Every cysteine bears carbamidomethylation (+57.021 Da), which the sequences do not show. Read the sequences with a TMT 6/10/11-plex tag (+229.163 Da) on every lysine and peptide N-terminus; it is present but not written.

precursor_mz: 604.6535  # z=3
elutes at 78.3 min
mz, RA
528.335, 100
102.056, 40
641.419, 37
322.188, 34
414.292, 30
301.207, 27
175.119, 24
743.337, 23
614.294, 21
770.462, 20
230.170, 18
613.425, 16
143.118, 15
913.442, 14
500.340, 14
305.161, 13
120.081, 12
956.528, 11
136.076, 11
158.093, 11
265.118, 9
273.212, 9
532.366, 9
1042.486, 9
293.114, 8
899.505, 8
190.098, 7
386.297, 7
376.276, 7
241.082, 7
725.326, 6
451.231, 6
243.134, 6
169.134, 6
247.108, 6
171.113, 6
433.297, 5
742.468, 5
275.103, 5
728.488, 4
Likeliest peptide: ALNLEEGIEYEFR (0.99)
Modified residues: only the fixed ones
Calculated mass: 1810.9304 Da
Bond coverage: 12 of 12
From protein: Titin (Ttn, A2ASS6)
Position in protein: 25273-25285
Fragment assignments:
- 102.056: imm E
- 120.081: imm F
- 136.076: imm Y
- 143.118: GI-CO internal
- 158.093: y1-NH3+
- 171.113: GI internal
- 175.119: y1+
- 230.170: cleaved tag
- 243.134: LE internal
- 265.118: EY-CO internal
- 273.212: a1+
- 275.103: EY-H2O internal
- 293.114: EY internal
- 301.207: b1+
- 305.161: y2-NH3+
- 322.188: y2+
- 386.297: a2+
- 414.292: b2+
- 451.231: y3+
- 500.340: a3+
- 528.335: b3+
- 613.425: a4+
- 614.294: y4+
- 641.419: b4+
- 725.326: y5-H2O+
- 742.468: a5+
- 743.337: y5+
- 770.462: b5+
- 899.505: b6+
- 913.442: y7+
- 956.528: b7+
- 1042.486: y8+

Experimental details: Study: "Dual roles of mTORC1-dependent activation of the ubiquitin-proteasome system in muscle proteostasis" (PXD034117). Organism of origin: Mus musculus. Sample conditions: material: skeletal muscle. Digested with trypsin. Acquisition instrument: Q Exactive HF.